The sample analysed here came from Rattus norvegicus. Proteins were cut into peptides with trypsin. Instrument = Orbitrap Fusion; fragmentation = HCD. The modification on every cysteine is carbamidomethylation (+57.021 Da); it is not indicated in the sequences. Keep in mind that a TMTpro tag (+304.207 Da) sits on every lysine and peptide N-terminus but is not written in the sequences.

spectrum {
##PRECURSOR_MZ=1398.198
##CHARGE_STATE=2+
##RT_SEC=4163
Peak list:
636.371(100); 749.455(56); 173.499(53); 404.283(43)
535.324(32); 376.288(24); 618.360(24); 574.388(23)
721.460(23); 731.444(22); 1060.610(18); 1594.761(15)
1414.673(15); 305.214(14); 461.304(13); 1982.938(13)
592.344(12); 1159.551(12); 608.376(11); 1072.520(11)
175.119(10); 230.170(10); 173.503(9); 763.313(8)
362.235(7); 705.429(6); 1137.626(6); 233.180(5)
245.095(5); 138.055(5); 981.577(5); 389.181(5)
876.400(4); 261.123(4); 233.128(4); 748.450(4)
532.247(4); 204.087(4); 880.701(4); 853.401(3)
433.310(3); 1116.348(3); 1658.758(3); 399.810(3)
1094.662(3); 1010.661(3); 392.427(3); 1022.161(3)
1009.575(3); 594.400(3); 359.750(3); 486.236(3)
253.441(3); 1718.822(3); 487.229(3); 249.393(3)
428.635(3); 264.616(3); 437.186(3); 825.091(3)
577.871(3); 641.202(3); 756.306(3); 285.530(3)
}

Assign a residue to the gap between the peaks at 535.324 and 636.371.
The spacing of 101.047 matches threonine (T), whose residue mass is 101.048.

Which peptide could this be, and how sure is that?
VMTIPYQPM[Oxidation]PASSPVICAGGQDR
Certainty: 99%

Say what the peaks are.
- y1+, 175.119
- int PY-CO, 233.128
- int PM[Oxidation], 245.095
- int PY, 261.123
- intact tag, 305.214
- a1+, 376.288
- int PYQ, 389.181
- b1+, 404.283
- int PYQP, 486.236
- y5+, 532.247
- b2+, 535.324
- a3+, 608.376
- b3-H2O+, 618.360
- b3+, 636.371
- a4+, 721.460
- b4-H2O+, 731.444
- b4+, 749.455
- y7+, 763.313
- y8+, 876.400
- a6+, 981.577
- b6+, 1009.575
- y10+, 1072.520
- b7+, 1137.626
- y11+, 1159.551
- y14+, 1414.673
- y16-CH4SO+, 1594.761
- y16+, 1658.758
- y19-CH4SO+, 1982.938

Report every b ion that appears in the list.
b1, b2, b3, b4, b6 and b7.

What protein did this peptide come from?
Poly(rC) binding protein 1 (Pcbp1, A0A8I6AH91), residues 178 to 200.